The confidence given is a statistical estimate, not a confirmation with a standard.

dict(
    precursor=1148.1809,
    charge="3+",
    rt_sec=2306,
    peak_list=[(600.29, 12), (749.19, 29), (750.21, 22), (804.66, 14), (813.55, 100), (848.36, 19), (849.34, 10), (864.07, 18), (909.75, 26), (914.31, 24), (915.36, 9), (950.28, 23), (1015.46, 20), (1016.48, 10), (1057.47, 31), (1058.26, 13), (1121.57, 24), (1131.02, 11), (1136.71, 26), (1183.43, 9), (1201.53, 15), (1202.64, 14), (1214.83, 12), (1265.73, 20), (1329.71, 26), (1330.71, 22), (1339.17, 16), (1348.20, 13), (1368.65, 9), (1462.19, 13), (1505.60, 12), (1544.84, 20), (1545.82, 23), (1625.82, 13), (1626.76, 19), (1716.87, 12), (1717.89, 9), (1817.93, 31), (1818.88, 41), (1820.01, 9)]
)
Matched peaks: 749.19 [y7] | 848.36 [y8 +V] | 1368.65 [y12] | 813.55 [y14 2+ +PC(cam)] | 864.07 [y15 2+ +T] | 950.28 [y17 2+ +GD] | 1057.47 [y19 2+ +SQ] | 1214.83 [y21 2+ +WQ] | 600.29 [b4] | 914.31 [b7 +SQV] | 1015.46 [b8 +T] | 1201.53 [b9 +W] | 1329.71 [b10 +Q] | 1544.84 [b12 +SQ] | 1716.87 [b14 +GD] | 1817.93 [b15 +T] | 909.75 [b15 2+] | 1505.60 [b25 2+] | 1121.57 [y10 or y20 2+] | 1625.82 [y14 or b28-H2O 2+] | 849.34 [y8 iso1] | 915.36 [b7 iso1] | 1016.48 [b8 iso1] | 1330.71 [b10 iso1] | 1545.82 [b12 iso1] | 1717.89 [b14 iso1] | 1818.88 [b15 iso1]
Matches:
1. (tmt)-GVDVSQVTWQSQGDTPC(cam)SC(cam)C(cam)IVNNSN(deam)GSR (0.40)
2. (tmt)-GVDVSQVTWQSQGDTPC(cam)SC(cam)C(cam)IVNN(deam)SNGSR (0.30)
3. (tmt)-GVDVSQVTWQSQGDTPC(cam)SC(cam)C(cam)IVN(deam)NSNGSR (0.15)
Protein: Ketohexokinase (Khk, P97328)
Location: 80-108
Protein's organism: Mus musculus

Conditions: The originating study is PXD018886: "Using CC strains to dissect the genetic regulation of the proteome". The sample was taken from Mus musculus. Conditions of this sample: material: liver; strain: Collaborative Cross inbred strains (mixed); mixed: 10 Collaborative Cross mice of both sexes plus pooled reference channel. Digest: trypsin. Which instrument and fragmentation? Orbitrap Fusion Lumos and CID. The fragment scans are low resolution (about ±0.5 m/z).